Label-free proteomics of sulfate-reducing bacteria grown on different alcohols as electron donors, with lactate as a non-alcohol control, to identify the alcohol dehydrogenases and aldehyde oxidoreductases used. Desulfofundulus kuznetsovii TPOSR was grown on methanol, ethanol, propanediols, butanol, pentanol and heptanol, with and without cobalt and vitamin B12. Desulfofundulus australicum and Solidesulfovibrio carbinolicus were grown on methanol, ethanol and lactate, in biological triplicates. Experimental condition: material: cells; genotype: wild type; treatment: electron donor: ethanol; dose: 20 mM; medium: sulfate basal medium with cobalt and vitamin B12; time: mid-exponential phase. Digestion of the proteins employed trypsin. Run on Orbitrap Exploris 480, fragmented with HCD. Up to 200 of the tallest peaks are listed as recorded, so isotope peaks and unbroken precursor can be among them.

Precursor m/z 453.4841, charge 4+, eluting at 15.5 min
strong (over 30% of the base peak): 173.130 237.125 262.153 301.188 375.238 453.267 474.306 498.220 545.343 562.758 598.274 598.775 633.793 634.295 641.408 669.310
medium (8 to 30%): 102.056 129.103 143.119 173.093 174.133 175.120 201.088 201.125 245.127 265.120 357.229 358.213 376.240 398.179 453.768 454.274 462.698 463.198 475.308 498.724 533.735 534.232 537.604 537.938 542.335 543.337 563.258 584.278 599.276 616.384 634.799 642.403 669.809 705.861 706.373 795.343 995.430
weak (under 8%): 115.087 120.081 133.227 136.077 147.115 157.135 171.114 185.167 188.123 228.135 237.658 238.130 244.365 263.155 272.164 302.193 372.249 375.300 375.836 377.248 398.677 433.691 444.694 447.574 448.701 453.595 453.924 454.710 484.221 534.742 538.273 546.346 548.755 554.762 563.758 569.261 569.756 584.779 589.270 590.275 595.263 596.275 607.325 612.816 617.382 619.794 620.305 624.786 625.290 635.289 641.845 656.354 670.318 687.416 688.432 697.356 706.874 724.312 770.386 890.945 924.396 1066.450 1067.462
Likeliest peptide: SLAEEGRHDEAAAVLSR, near certain, 99%
Matched intensity: 58%
Bond coverage: 10 of 16
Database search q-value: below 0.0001
Protein match: Tetratricopeptide repeat protein (C3Y92_10360, A0A4P6HLN1)
Assigned peaks: 175.120 y1, 262.153 y2, 375.238 y3, 188.123 y3++, 474.306 y4, 237.658 y4++, 545.343 y5, 616.384 y6, 687.416 y7, 705.861 y13++, 770.386 y14++, 537.604 y15+++, 201.125 b2, 272.164 b3, 562.758 b10++, 598.274 b11++, 633.793 b12++, 669.310 b13++, 245.127 y2-NH3, 357.229 y3-H2O, 358.213 y3-NH3, 697.356 y13-NH3++, 569.261 b6-H2O, 589.270 b11-H2O++, 624.786 b12-H2O++, 173.130 a2, 143.119 int AV-CO, 171.114 int AV, 173.093 int AE-CO, 201.088 int AE, 102.056 imm(E), 174.133 a2 isotope, 263.155 y2 isotope, 376.240 y3 isotope, 475.308 y4 isotope, 537.938 y15+++ isotope, 538.273 y15+++ 2nd isotope, 546.346 y5 isotope, 563.258 b10++ isotope, 563.758 b10++ 2nd isotope, 598.775 b11++ isotope, 599.276 b11++ 2nd isotope, 617.382 y6 isotope, 625.290 b12-H2O++ isotope, 634.295 b12++ isotope, 634.799 b12++ 2nd isotope, 669.809 b13++ isotope